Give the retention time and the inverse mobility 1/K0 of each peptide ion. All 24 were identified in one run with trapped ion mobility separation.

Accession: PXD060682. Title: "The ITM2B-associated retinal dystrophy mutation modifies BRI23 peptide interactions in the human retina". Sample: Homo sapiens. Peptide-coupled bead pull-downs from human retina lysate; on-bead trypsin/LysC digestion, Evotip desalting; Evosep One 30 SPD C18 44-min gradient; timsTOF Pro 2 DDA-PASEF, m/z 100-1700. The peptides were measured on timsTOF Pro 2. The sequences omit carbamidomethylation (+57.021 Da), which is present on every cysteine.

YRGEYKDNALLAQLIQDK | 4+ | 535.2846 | 33.5 min | 0.858
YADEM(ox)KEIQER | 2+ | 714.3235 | 14.0 min | 0.994
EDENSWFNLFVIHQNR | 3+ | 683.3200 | 41.8 min | 0.912
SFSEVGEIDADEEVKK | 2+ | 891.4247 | 20.4 min | 1.151
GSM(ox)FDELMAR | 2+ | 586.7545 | 34.8 min | 0.896
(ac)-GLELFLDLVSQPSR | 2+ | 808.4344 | 42.6 min | 1.125
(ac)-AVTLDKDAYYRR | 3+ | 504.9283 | 20.1 min | 0.800
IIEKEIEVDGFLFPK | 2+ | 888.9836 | 37.0 min | 1.180
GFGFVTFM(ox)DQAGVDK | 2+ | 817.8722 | 40.3 min | 1.060
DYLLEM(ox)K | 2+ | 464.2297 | 27.0 min | 0.821
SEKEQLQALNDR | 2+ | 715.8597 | 12.2 min | 1.002
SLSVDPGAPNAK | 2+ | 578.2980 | 13.5 min | 0.888
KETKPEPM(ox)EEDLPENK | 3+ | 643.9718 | 12.1 min | 0.851
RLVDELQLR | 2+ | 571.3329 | 23.5 min | 0.922
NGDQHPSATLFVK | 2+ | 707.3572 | 18.1 min | 0.986
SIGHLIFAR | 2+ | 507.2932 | 24.9 min | 0.856
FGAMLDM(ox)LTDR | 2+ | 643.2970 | 37.6 min | 0.942
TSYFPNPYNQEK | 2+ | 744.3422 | 23.1 min | 1.012
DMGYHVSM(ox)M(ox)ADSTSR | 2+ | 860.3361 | 21.2 min | 1.072
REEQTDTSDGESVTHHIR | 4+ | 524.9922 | 7.7 min | 0.792
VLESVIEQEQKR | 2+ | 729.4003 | 17.0 min | 1.056
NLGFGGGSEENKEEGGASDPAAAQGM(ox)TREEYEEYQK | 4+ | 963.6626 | 22.7 min | 1.170
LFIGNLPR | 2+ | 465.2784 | 30.3 min | 0.844
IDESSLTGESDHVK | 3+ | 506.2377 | 13.9 min | 0.838